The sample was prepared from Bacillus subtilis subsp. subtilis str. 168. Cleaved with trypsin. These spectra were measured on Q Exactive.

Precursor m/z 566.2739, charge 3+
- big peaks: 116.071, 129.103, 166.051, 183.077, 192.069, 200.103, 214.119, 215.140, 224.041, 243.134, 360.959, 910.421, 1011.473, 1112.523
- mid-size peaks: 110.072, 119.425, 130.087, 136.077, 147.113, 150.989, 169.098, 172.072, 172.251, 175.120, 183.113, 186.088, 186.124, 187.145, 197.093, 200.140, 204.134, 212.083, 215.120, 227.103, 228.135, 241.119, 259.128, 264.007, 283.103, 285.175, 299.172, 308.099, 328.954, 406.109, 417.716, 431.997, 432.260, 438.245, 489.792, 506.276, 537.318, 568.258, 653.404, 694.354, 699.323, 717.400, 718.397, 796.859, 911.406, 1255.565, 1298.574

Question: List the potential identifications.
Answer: AQVE(me)E(me)TTSEFDREK [0.90]

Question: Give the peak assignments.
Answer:
y1-H2O: 129.10
y1-NH3: 130.09
y1: 147.11
b2-NH3: 183.08
b2: 200.10
y2-NH3: 259.13
b3: 299.17
y3: 432.26
b5-NH3: 568.26
y5: 694.35
y7: 910.42
y8: 1011.47
y9: 1112.52
y10: 1255.57